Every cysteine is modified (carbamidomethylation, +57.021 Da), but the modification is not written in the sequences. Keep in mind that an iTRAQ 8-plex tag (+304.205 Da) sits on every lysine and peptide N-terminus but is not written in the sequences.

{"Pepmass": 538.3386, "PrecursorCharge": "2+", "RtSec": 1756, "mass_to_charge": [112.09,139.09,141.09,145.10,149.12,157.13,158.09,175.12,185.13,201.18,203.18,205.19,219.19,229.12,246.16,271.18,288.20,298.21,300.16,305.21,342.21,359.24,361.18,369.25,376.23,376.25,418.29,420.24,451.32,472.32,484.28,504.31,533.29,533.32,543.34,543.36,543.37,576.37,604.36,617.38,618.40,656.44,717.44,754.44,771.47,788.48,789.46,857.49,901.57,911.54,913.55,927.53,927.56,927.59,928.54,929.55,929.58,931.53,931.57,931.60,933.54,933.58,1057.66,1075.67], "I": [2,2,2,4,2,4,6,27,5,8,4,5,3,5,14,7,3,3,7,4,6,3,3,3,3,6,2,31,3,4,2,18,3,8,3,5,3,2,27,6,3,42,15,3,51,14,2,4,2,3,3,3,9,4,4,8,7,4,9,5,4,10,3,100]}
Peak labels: 175.12 = y1 +R, 288.20 = y2 +I, 359.24 = y3 +A, 472.32 = y4 +L, 543.36 = y5 +A, 656.44 = y6 +L, 420.24 = b1 +D, 533.32 = b2 +L, 604.36 = b3 +A, 717.44 = b4 +L, 788.48 = b5 +A, 901.57 = b6 +I, 158.09 = y1-NH3, 271.18 = y2-NH3, 342.21 = y3-NH3, 576.37 = a3, 1075.67 = p, 298.21 = internal LAL, 369.25 = internal LALA, 112.09 = immonium R-NH3, 305.21 = cleaved tag
Best hit: DLALAIR (99%)
Modified residues: only the fixed ones
Theoretical neutral mass: 1074.6704 Da
Precursor error: -7.2 ppm
Protein: Gelsolin-like domain-containing protein (CAPG, A0ABI7W0S4)
Location: 222-228
Observed mass: 1074.663 Da

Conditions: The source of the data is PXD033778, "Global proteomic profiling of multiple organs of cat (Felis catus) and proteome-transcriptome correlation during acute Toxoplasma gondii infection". Biological source: Felis catus. Recorded for this sample: time: 7 days post-infection. The proteins were cleaved with trypsin. The peptides were measured on TripleTOF 5600.